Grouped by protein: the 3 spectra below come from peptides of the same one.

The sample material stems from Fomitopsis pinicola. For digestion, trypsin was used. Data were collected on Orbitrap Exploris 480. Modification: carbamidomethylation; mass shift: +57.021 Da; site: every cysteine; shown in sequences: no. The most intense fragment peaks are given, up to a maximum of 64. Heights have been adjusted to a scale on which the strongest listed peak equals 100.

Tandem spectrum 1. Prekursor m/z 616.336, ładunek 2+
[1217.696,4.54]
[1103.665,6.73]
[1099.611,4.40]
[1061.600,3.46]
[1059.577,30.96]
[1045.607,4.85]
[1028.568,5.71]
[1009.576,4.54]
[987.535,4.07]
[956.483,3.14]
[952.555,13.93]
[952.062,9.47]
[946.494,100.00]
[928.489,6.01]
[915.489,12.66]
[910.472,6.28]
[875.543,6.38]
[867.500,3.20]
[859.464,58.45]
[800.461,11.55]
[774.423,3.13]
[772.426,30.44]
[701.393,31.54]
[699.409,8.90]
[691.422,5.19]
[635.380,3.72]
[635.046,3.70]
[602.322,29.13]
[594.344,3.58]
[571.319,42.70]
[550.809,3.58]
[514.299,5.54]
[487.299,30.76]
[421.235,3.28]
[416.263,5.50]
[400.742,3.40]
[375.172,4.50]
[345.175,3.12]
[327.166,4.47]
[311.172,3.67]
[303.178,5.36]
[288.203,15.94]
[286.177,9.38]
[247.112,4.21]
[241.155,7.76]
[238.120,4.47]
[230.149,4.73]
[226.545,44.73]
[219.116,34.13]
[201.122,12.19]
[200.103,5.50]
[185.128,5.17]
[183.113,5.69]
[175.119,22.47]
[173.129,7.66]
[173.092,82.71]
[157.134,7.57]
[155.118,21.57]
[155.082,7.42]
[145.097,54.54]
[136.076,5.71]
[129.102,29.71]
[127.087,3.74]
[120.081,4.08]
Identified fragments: y1 +R = 175.12; y2 +Q = 303.18; y3 +L = 416.26; y4 +A = 487.30; y5 +D = 602.32; y6 +V = 701.39; y7 +A = 772.43; y8 +S = 859.46; y9 +S = 946.49; y10 +L = 1059.58; b2 +TA = 173.09; b3 +L = 286.18; y8-H2O 2+ = 421.24; y9-H2O = 928.49; b2-H2O = 155.08; a2 = 145.10; internal-AL-CO = 157.13; internal-LS-CO = 173.13; internal-LS-H2O = 183.11; internal-AL = 185.13; internal-LS = 201.12; internal-SSAV = 345.18
Top hit: TALSSAVDALQR 99%

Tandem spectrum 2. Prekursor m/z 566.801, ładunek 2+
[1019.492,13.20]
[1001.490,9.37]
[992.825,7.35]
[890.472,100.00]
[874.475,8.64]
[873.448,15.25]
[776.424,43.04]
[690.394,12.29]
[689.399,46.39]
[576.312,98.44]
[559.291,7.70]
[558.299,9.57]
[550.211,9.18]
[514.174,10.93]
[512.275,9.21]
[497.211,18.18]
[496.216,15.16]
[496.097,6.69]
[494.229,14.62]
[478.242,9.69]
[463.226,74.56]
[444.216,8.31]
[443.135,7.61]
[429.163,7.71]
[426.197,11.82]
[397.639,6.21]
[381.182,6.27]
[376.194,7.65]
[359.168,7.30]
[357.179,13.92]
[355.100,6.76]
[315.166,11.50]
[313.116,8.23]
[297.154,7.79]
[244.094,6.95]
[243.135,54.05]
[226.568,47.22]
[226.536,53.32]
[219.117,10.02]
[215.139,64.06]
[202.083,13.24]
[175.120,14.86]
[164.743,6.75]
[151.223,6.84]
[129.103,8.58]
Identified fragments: y1 +R = 175.12; y3 +SN = 376.19; y4 +S = 463.23; y5 +I = 576.31; y6 +L = 689.40; y7 +S = 776.42; y8 +N = 890.47; b2 +LE = 243.14; b3 +N = 357.18; b4 +S = 444.22; y3-NH3 = 359.17; y5-NH3 = 559.29; y8-NH3 = 873.45; y9-H2O = 1001.49; b4-H2O = 426.20; a2 = 215.14; precursor-NH3 2+ = 558.30; internal-NS = 202.08; internal-EN = 244.09; internal-NSL-H2O = 297.15; internal-NSL = 315.17
Top hit: LENSLISSNR 99%

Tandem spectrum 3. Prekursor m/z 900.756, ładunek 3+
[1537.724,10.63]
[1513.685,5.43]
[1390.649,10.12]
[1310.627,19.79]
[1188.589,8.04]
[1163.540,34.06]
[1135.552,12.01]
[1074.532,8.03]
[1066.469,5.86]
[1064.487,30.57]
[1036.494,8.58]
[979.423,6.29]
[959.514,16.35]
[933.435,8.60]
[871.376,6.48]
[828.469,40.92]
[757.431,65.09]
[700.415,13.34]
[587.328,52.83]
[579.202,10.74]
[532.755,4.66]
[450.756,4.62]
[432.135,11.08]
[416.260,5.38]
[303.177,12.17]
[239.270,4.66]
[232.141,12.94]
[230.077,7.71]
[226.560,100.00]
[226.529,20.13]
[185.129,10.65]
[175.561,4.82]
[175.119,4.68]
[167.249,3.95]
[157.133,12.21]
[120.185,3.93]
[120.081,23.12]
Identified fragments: y1 +R = 175.12; y2 +G = 232.14; y3 +A = 303.18; y4 +I = 416.26; y6 +GN = 587.33; y7 +I = 700.42; y8 +G = 757.43; y9 +A = 828.47; y10 +M = 959.51; y11 +D = 1074.53; y12 +N = 1188.59; y14 +SD = 1390.65; y15 +F = 1537.72; b2 +AL = 185.13; b8 = 933.44; b9 +M = 1064.49; b9 2+ = 532.76; b10 +V = 1163.54; b11 +F = 1310.63; b15 2+ = 871.38; a2 = 157.13; a9 = 1036.49; internal-DN = 230.08; internal-SDND = 432.14; imm. F = 120.08
Top hit: ALADYRENMVFSDNDMAGIGNIAGR 99%

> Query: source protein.
Phosphoglycerate mutase-like protein (FOMPIDRAFT_1133438, S8DQI7, Fomitopsis schrenkii).

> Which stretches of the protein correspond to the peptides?
ALADYRENMVFSDNDMAGIGNIAGR (221-245), TALSSAVDALQR (246-257), LENSLISSNR (352-361).

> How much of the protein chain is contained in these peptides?
Sequence coverage is 11% (47 of 435 residues).